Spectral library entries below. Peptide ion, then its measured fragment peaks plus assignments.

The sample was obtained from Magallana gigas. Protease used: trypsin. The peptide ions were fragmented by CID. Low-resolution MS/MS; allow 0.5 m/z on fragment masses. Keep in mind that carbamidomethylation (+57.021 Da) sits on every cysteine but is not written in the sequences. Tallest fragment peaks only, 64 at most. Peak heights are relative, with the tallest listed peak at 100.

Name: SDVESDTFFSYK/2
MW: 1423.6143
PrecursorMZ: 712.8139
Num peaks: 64
302.2 13 b3
397.3 22 y3
413.3 7 b4-H2O
431.2 18 b4
468.4 8
518.2 8 b5
544.3 25 y4
602.9 19
611.9 43 y10(2+)
620.8 17
633.3 7 b6
636.2 6
639.4 7
668.5 8
673.9 11
677.5 9
681.7 7
685.7 11
686.9 9
688.2 7
689.4 12
691.4 26 y5
692.4 7 y5+i
694.7 29
695.5 25
696.4 9
697.4 7
698.3 11
700.9 28
703.7 83 precursor-H2O(2+)
704.4 22
734.3 8 b7
760.3 6
791.4 6
792.5 24 y6
793.4 8 y6+i
832.6 7
854.2 11
862.6 8
863.3 17 b8-H2O
877.3 7
881.4 17 b8
889.4 7 y7-H2O
892.3 7
907.4 32 y7
908.4 7 y7+i
930.7 16
946.7 7
954.7 9
960.6 9
968.6 8
976.4 8 y8-H2O
981.6 11
982.5 7
990.5 7
994.4 100 y8
995.5 15 y8+i
1010.4 9 b9-H2O
1028.4 26 b9
1105.5 8 y9-H2O
1115.4 7 b10
1123.5 58 y9
1124.5 13 y9+i
1222.5 10 y10
Certainty: very high

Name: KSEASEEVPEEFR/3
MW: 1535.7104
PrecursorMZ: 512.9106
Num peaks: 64
339.4 100 y5(2+)
340.2 5
381.4 4
389.0 5
391.4 2
402.9 2
412.5 2
416.9 18
418.0 2
421.8 7
429.9 2
430.9 43 b8(2+)
431.8 3
438.6 2
451.1 4
468.4 2
470.3 2
471.4 2
477.7 3
479.4 3
480.3 2
486.9 3
492.1 2
493.0 2
494.5 3
495.5 7
496.3 5
497.5 2
501.0 4
501.7 4
502.5 2
503.9 21
504.8 17
506.7 3
531.3 2
551.5 5
580.3 3 y4
581.4 2
587.0 5
602.6 2
608.5 2
609.5 2
611.6 2
622.8 2
623.5 3
626.5 2
631.0 2
632.2 2
636.3 2
673.6 3
677.4 50 y5
678.4 18 y5+i
679.4 3
684.6 4
709.0 2
732.4 2
749.4 4
761.4 18 b7
762.4 6 b7+i
763.4 2
842.5 5
860.4 32 b8
861.4 12 b8+i
862.4 3
Certainty: very high

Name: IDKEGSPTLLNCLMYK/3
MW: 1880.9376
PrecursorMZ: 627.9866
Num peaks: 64
310.2 20 y2
366.5 12
414.6 11
441.3 19 y3
462.4 26
471.3 53 b9(2+)
513.6 17
518.6 22
519.4 14
527.9 49 y8(2+) or b10(2+)
554.4 16 y4
571.3 16
576.7 11
584.6 41 b11(2+) or y15-H2O(3+)
589.2 13
590.1 21
592.7 35
597.3 15
599.2 15
600.5 12
601.4 12
602.6 18
605.4 18
606.5 39
607.6 15
609.2 19
610.4 27
612.4 18 b6-H2O
613.2 17
615.6 26
616.5 77
618.1 21
618.8 13
619.6 100
660.8 12
670.5 13 y11(2+)
684.6 27
698.1 11
699.2 12
713.6 31
714.4 21
719.5 18
721.5 13 b13(2+)
722.4 11
751.5 28
778.1 16
779.1 18
785.1 63
786.9 14 b14(2+)
812.6 11
816.5 13
827.8 15
828.4 85 y6
829.4 37 y6+i
830.4 12
831.7 14
832.6 13
834.5 18
859.6 21 b15-H2O(2+)
868.6 27 b15(2+)
941.4 52 y7
942.4 24 y7+i
1027.5 13
1054.5 11 y8 or b10
Certainty: very high